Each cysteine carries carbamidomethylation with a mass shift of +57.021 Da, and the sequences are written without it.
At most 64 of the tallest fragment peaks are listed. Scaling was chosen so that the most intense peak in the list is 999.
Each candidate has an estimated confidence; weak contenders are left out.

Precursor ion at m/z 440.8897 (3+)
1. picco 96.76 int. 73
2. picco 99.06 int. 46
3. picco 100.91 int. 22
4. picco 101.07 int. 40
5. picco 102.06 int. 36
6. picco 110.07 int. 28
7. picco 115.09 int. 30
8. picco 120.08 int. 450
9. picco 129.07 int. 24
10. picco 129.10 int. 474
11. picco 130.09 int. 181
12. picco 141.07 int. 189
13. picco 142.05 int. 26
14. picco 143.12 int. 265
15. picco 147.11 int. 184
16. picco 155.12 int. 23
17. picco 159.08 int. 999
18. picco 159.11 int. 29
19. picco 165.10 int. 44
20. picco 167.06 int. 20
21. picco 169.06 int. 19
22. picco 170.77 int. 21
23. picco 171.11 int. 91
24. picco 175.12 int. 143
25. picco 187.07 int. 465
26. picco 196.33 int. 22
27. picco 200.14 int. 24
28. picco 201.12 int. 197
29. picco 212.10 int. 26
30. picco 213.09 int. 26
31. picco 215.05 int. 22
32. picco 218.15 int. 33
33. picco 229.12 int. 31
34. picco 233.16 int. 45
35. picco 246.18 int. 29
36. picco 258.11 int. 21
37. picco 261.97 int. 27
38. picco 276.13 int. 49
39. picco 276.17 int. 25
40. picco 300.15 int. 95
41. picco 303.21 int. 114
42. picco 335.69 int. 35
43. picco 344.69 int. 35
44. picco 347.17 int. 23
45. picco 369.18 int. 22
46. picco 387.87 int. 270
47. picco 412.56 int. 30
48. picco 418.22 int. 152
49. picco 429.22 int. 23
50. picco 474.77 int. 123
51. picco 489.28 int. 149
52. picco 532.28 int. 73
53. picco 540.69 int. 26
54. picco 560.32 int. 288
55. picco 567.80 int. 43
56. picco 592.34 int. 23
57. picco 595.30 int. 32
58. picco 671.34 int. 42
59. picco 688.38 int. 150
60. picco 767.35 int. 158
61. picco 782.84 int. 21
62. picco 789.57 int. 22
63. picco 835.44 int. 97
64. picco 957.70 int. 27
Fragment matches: a(2)+ at 159.08, b(2)+ at 187.07, immonium F at 120.08, y(5)+ at 560.32, int. DL-CO at 201.12, y(7)++ at 418.22, y(6)+ at 688.38, y(4)+ at 489.28, y(1)+ at 175.12, y(8)++ at 474.77, y(2)+ at 303.21, y(7)+ at 835.44, int. ADL at 300.15, y(9)++ at 532.28, int. FQ at 276.13, y(10)++ at 567.80, y(6)-NH3+ at 671.34, immonium Q at 101.07, immonium E at 102.06, y(6)-H2O++ at 335.69, y(6)++ at 344.69, int. DL at 229.12, int. AG at 129.07, b(3)+ at 258.11, b(2)-H2O+ at 169.06
Peptide candidates: {"DAADLFQAGEKR": "99%"}
Calculated monoisotopic mass: 1319.6470 Da | Protein: Annexin (TRIADDRAFT_57118, B3S0N9) | Order not shown by the fragments: D1-A2, G9-E10

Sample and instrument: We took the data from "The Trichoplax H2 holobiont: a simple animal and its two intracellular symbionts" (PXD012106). Sample source (organism): Trichoplax sp. H2. Recorded for this sample: material: whole animals. The sample was digested using trypsin. Mass spectrometer Q Exactive, fragmentation HCD.